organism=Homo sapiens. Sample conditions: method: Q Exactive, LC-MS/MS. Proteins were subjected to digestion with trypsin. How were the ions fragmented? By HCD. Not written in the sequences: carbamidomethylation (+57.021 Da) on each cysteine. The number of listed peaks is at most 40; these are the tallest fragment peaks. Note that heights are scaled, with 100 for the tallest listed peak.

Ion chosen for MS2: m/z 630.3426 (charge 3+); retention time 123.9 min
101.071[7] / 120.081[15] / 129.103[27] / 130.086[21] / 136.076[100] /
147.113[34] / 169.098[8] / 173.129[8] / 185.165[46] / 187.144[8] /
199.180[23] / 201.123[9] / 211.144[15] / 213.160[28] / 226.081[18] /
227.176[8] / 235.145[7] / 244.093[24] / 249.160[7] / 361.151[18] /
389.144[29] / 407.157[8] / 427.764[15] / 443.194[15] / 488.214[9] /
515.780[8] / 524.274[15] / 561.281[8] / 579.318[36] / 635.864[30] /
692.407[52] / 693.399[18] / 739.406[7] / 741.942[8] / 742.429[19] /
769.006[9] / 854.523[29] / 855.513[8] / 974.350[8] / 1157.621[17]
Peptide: ENYVLLSTDGPGRNILK
P(correct): 99%
PTMs: none
Elemental formula: C83H137N23O27
Monoisotopic mass: 1888.0054 Da
Precursor error: +0.3 ppm
Precursor neutral mass: 1888.006 Da
Stretches of unproven order: E1-N2, S7-D9, G10-N14
Labelled peaks: y1-H2O = 129.103; y1-NH3 = 130.086; imm(Y) = 136.076; y1 = 147.113; internal LS-CO = 173.129; internal VL-CO = 185.165; y3^2 = 187.144; internal LL-CO = 199.180; internal LS = 201.123; internal VL = 213.160; b2-H2O = 226.081; internal LL = 227.176; b2 = 244.093; b3-H2O = 389.144; b3 = 407.157; y8^2 = 427.764; b4-H2O = 488.214; y11^2 = 579.318; y12^2 = 635.864; y13^2 = 692.407; y14^2 = 741.942; y8 = 854.523; y11 = 1157.621